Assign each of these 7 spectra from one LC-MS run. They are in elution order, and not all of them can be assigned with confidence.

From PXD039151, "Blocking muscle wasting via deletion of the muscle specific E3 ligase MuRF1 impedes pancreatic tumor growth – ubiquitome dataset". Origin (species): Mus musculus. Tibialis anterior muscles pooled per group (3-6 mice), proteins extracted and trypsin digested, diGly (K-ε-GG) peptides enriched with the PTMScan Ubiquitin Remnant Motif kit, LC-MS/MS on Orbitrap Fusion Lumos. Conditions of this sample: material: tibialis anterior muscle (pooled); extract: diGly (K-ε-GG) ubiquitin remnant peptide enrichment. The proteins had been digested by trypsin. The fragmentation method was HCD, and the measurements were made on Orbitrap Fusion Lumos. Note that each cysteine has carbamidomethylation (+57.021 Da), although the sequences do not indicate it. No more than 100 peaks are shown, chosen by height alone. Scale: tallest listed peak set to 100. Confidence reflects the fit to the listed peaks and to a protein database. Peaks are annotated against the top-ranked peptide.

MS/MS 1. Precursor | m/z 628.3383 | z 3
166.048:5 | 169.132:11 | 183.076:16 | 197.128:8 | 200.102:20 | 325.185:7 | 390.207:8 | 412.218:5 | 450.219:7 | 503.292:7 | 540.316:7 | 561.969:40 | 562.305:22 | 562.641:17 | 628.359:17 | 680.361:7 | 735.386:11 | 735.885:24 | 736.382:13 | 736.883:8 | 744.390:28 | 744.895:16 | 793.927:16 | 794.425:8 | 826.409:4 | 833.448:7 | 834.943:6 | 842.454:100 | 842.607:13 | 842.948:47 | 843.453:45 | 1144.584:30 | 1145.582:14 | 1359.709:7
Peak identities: y4+ 450.219, y9+ 1144.584, y11+ 1359.709, y11++ 680.361, y12++ 744.390, y13++ 793.927, y14++ 842.454, y14+++ 561.969, b2+ 200.102, y12-H2O++ 735.386, y12-NH3++ 735.885, y14-H2O++ 833.448, b2-NH3+ 183.076, internal PV-CO 169.132, internal PV 197.128, internal QPV 325.185, internal PVQS 412.218, y14+++ 13C 562.305, y14+++ 13C2 562.641, y12-NH3++ 13C 736.382, y12-NH3++ 13C2 736.883, y12++ 13C 744.895, y13++ 13C 794.425, y9+ 13C 1145.582
First choice: AQPVQSKPQK(+114.04)VQTSDK (85%); alternatively something unlisted (15%)
Elemental formula: C79H135N25O28

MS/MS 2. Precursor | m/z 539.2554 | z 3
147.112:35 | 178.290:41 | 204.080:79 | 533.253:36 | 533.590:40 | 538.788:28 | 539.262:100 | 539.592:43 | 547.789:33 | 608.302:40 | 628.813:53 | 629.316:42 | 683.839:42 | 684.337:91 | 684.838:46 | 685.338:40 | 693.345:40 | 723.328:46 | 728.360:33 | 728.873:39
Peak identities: y1+ 147.112, y6+ 608.302, y7+ 723.328, y10++ 628.813, y12++ 728.360, y11-H2O++ 683.839, y11-NH3++ 684.337, a2+ 204.080, p-H2O+++ 533.253, p-H2O+++ 13C 533.590, y10++ 13C 629.316, y11-NH3++ 13C 684.838, y11-NH3++ 13C2 685.338
First choice: CAQYK(+114.04)KDGADFAK (55%); alternatively CAQYKK(+114.04)DGADFAK (45%)

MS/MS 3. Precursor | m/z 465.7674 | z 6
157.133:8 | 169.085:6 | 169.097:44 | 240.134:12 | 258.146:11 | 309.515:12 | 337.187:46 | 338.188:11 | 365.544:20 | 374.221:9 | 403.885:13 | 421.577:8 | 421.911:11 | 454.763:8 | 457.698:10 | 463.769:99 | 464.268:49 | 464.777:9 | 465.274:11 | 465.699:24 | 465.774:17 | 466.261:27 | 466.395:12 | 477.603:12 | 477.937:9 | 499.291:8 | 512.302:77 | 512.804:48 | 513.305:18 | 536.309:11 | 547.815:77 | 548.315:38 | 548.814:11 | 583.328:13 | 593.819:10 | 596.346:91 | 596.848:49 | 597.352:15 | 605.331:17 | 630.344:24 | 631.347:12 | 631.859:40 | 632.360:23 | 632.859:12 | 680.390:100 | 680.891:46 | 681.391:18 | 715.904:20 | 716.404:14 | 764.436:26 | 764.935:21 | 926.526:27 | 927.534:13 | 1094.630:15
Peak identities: y5+ 630.344, y8+ 926.526, y8++ 463.769, y8+++ 309.515, y9++ 499.291, y10+ 1094.630, y10++ 547.815, y10+++ 365.544, y11++ 583.328, y12++ 631.859, y12+++ 421.577, y14++ 715.904, y14+++ 477.603, b9++ 512.302, b10+++ 374.221, b11++ 596.346, b13++ 680.390, b15++ 764.436, y2-H2O+ 258.146, y8-H2O++ 454.763, internal PA 169.097, internal PAA 240.134, internal APAP 337.187, internal APAP 13C 338.188, y12+++ 13C 421.911, y8++ 13C 464.268, y14+++ 13C 477.937, b9++ 13C 512.804, b9++ 13C2 513.305, y10++ 13C 548.315, y10++ 13C2 548.814, b11++ 13C 596.848, b11++ 13C2 597.352, y5+ 13C 631.347, y12++ 13C 632.360, y12++ 13C2 632.859, b13++ 13C 680.891, b13++ 13C2 681.391, y14++ 13C 716.404, b15++ 13C 764.935, y8+ 13C 927.534
First choice: K(+114.04)DVKKPAAAPAPAPAPAPAPAKPKEEK (35%); alternatively KDVKK(+114.04)PAAAPAPAPAPAPAPAKPKEEK (30%); alternatively KDVK(+114.04)KPAAAPAPAPAPAPAPAKPKEEK (25%)

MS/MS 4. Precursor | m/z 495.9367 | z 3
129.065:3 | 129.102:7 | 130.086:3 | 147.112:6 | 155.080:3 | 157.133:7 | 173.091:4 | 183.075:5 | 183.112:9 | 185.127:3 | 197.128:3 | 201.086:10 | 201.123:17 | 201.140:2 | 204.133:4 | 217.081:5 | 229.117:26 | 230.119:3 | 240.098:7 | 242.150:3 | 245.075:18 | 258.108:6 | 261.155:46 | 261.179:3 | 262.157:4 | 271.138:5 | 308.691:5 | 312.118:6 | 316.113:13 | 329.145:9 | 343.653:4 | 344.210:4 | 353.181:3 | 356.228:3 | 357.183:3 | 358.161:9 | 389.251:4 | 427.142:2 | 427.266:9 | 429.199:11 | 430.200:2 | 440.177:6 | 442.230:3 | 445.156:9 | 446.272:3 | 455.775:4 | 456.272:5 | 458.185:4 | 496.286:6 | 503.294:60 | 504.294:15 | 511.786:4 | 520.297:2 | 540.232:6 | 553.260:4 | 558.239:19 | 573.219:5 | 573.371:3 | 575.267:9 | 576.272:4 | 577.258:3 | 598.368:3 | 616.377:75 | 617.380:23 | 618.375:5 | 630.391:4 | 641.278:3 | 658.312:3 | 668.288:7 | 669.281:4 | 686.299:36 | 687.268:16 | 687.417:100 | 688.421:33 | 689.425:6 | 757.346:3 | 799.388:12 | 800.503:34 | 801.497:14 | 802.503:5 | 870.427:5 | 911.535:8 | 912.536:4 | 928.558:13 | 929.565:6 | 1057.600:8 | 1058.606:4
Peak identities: y1+ 147.112, y2+ 204.133, y3+ 261.155, y4+ 503.294, y5+ 616.377, y5++ 308.691, y6+ 687.417, y6++ 344.210, y7+ 800.503, y8+ 928.558, y9+ 1057.600, b2+ 229.117, b3+ 358.161, b4+ 429.199, b5+ 558.239, b6+ 686.299, b7+ 799.388, b8+ 870.427, y1-H2O+ 129.102, y1-NH3+ 130.086, y8-NH3+ 911.535, y8-NH3++ 456.272, y9-H2O++ 520.297, b5-H2O+ 540.232, b6-H2O+ 668.288, b6-NH3+ 669.281, a2+ 201.123, internal LA-CO 157.133, internal EA-CO 173.091, internal EA-H2O 183.075, internal LA 185.127, internal EA 201.086, internal DE-CO 217.081, internal EQ-H2O 240.098, internal QL 242.150, internal DE 245.075, internal EQ 258.108, internal DEA 316.113, internal AEQ 329.145, internal LK(+114.04) 356.228, internal ALK(+114.04) 427.266, internal AEQL 442.230, internal DEAE 445.156, internal EAEQ 458.185, b2+ 13C 230.119, y3+ 13C 262.157, b4+ 13C 430.200, y4+ 13C 504.294, y5+ 13C 617.380, y6+ 13C 688.421, y6+ 13C2 689.425, y8-NH3+ 13C 912.536, y8+ 13C 929.565, y9+ 13C 1058.606
First choice: LDEAEQLALK(+114.04)GGK (50%); alternatively LDEAEQIALK(+114.04)GGK (50%)

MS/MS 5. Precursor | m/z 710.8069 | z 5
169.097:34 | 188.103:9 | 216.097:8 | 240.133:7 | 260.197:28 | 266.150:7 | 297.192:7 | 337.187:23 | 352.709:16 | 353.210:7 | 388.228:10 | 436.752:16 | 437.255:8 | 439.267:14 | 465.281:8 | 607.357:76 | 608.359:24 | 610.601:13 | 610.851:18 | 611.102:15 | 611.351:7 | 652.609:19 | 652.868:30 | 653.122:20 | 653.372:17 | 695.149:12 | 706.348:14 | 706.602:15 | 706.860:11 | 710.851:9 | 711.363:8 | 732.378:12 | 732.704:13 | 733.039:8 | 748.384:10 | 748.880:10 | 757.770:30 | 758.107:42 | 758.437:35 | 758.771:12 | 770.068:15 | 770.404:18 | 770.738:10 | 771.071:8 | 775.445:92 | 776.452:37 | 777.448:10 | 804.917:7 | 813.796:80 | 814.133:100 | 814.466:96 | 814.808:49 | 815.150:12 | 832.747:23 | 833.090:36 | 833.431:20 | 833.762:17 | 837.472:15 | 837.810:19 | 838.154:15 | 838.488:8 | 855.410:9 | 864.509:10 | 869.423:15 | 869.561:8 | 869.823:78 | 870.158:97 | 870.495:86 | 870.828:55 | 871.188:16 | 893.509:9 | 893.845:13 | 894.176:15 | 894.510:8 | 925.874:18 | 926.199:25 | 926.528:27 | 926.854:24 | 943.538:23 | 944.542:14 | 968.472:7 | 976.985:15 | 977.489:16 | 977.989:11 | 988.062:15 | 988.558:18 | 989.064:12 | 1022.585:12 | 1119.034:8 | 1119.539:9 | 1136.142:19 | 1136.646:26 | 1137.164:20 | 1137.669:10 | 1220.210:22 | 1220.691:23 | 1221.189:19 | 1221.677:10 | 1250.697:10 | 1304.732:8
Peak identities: y7+ 864.509, y9+ 1022.585, y11+ 1250.697, y17++ 988.062, y20++ 1136.142, y20+++ 757.770, y22++ 1220.210, y22+++ 813.796, y23+++ 837.472, y24+++ 869.823, y25+++ 893.509, y26+++ 925.874, b3+ 297.192, b5+ 439.267, b7+ 607.357, b8++ 352.709, b9+ 775.445, b9++ 388.228, b10++ 436.752, b11+ 943.538, internal PA 169.097, internal PAA 240.133, internal PAP 266.150, internal APAP 337.187, internal PAPAK 465.281, b8++ 13C 353.210, b10++ 13C 437.255, b7+ 13C 608.359, y20+++ 13C 758.107, y20+++ 13C2 758.437, y20+++ 13C3 758.771, b9+ 13C 776.452, b9+ 13C2 777.448, y22+++ 13C 814.133, y22+++ 13C2 814.466, y23+++ 13C 837.810, y24+++ 13C 870.158, y24+++ 13C2 870.495, y24+++ 13C3 870.828, y25+++ 13C 893.845, y25+++ 13C2 894.176, y25+++ 13C3 894.510, b11+ 13C 944.542, y17++ 13C 988.558, y17++ 13C2 989.064, y20++ 13C 1136.646
First choice: KPAAAPAPAPAPAPAPAKPKEEKIDLSAIKIEFSK (99%)
Elemental formula: C164H269N41O46

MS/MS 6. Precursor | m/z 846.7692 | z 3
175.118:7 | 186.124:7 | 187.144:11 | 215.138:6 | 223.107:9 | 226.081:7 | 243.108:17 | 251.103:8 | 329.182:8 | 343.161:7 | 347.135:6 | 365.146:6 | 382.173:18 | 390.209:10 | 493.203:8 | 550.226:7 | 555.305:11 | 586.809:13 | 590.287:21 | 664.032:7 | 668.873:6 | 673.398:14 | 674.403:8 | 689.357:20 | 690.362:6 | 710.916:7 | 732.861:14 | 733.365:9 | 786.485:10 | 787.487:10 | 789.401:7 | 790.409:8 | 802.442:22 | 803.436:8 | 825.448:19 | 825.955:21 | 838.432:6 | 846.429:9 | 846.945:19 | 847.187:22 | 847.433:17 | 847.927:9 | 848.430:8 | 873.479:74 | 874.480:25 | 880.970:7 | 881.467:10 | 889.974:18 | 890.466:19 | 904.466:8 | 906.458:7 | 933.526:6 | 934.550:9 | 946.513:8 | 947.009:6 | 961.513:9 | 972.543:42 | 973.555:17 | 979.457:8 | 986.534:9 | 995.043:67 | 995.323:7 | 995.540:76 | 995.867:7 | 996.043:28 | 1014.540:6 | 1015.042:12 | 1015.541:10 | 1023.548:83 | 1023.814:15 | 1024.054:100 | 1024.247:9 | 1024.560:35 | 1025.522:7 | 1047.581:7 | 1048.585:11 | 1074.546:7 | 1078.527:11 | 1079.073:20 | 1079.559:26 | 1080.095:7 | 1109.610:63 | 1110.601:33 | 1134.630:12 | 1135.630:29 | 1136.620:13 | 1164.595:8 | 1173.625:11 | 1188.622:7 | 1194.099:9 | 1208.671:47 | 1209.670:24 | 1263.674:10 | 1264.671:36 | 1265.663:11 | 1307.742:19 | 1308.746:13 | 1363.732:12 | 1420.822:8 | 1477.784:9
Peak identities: y1+ 175.118, y3+ 390.209, y5+ 590.287, y6+ 689.357, y7+ 802.442, y8+ 873.479, y9+ 972.543, y10+ 1109.610, y10++ 555.305, y11+ 1208.671, y12+ 1307.742, y13+ 1420.822, y13++ 710.916, y15++ 825.448, y16++ 889.974, y17++ 946.513, y18++ 995.043, y19++ 1023.548, b2+ 251.103, b3+ 365.146, b4+ 493.203, b5+ 550.226, y16-H2O++ 880.970, y16-NH3++ 881.467, y18-NH3++ 986.534, y19-H2O++ 1014.540, y19-NH3++ 1015.042, y20-NH3++ 1079.073, b3-H2O+ 347.135, a2+ 223.107, internal NQ 243.108, internal NDL 343.161, y6+ 13C 690.362, y15++ 13C 825.955, y8+ 13C 874.480, y17++ 13C 947.009, y9+ 13C 973.555, y18++ 13C 995.540, y18++ 13C2 996.043, y19-NH3++ 13C 1015.541, y19++ 13C 1024.054, y19++ 13C2 1024.560, y11+ 13C 1209.670, y12+ 13C 1308.746
First choice: YSNQGPLENDLVVHVALVAESQR (99%)
Elemental formula: C110H176N32O37

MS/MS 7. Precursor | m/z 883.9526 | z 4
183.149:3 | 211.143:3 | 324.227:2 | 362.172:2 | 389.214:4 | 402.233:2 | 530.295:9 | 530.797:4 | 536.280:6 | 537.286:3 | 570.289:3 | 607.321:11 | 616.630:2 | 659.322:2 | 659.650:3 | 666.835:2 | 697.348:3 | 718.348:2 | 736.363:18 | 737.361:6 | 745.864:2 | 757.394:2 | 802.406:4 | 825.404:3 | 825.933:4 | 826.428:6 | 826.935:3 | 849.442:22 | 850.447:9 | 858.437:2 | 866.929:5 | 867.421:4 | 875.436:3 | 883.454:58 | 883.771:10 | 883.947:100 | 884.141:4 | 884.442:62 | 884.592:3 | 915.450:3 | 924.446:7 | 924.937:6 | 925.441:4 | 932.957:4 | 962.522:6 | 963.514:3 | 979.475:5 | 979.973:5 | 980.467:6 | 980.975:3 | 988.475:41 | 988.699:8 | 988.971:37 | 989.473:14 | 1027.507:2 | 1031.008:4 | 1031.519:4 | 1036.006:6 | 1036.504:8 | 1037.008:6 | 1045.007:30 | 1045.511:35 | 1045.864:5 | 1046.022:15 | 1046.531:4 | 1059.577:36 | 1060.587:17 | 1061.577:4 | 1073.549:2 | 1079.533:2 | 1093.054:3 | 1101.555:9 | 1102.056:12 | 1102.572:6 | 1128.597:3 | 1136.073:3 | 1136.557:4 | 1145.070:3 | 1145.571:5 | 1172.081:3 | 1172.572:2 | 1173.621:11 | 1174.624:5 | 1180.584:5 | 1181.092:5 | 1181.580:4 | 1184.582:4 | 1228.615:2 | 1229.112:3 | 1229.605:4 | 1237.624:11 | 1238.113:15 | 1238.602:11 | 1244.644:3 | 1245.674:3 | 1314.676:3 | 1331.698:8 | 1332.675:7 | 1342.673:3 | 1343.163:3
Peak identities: y4+ 389.214, y5+ 536.280, y6+ 607.321, y7+ 736.363, y8+ 849.442, y9+ 962.522, y10+ 1059.577, y10++ 530.295, y11+ 1173.621, y12+ 1244.644, y13+ 1331.698, b9+ 1073.549, b11+ 1332.675, b11++ 666.835, b13++ 745.864, b14++ 802.406, b15++ 866.929, b16++ 924.446, b16+++ 616.630, b17++ 988.475, b17+++ 659.322, b18++ 1045.007, b19++ 1101.555, b20++ 1145.070, b21++ 1180.584, b22++ 1237.624, b22+++ 825.404, b24++ 1342.673, y7-H2O+ 718.348, y13-NH3+ 1314.676, b16-H2O++ 915.450, b17-H2O++ 979.475, b18-H2O++ 1036.006, b19-NH3++ 1093.054, b20-H2O++ 1136.073, b20-NH3++ 1136.557, b21-NH3++ 1172.081, b22-H2O++ 1228.615, p++++ 883.947, internal PL-CO 183.149, internal PL 211.143, internal PLL 324.227, y10++ 13C 530.797, y5+ 13C 537.286, y7+ 13C 737.361, y8+ 13C 850.447, b17-H2O++ 13C 979.973, b17-H2O++ 13C2 980.467, b17-H2O++ 13C3 980.975, b17++ 13C 988.971, b17++ 13C2 989.473, b18-H2O++ 13C 1036.504, b18-H2O++ 13C2 1037.008, b18++ 13C 1045.511, y10+ 13C 1060.587, b19++ 13C 1102.056, b20++ 13C 1145.571, y11+ 13C 1174.624, b21++ 13C 1181.092, b22-H2O++ 13C 1229.112, b22-H2O++ 13C2 1229.605
First choice: KKEEATSGK(+114.04)MQGTLEDQIISANPLLEAFGNAK (95%)
Elemental formula: C151H250N42O53S